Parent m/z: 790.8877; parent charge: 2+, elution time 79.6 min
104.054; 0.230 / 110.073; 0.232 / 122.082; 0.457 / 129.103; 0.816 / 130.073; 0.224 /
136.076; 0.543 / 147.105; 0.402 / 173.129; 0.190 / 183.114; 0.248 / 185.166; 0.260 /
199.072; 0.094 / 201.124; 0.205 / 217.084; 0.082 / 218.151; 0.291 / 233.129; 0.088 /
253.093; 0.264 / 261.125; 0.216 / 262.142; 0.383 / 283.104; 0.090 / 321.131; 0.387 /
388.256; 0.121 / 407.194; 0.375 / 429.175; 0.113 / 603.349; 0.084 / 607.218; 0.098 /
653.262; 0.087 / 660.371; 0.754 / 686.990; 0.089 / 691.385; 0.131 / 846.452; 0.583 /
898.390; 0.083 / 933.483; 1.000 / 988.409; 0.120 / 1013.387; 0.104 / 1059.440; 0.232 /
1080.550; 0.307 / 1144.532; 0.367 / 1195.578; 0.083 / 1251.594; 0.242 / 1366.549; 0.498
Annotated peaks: 218.15 = y2 +AK, 388.26 = y4 +GI, 603.35 = y6 +SQ, 660.37 = y7 +G, 846.45 = y8 +W, 933.48 = y9 +S, 1080.55 = y10 +F, 201.12 = b2 +LS, 129.10 = y1-H2O, 183.11 = b2-H2O, 173.13 = a2
Peptide: LSEGNFSWGSQGIAK (prob. 0.99)
Modifications: none; Error: -1.4 ppm; Explained intensity: 41%; From protein: 40S ribosomal protein S8 (GSPATT00000161001, Q6BFN7); Protein positions: 62-76; Protein's organism: Paramecium tetraurelia

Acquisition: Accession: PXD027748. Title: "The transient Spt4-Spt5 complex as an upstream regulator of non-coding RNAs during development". Species sampled: Paramecium tetraurelia. Recorded for this sample: material: whole-cell extract; time: beginning of sexual cycle (meiosis); medium: WGP medium, then starved; extract: anti-FLAG immunoprecipitate. Proteolysis was carried out with trypsin. Analysis was carried out on Q Exactive.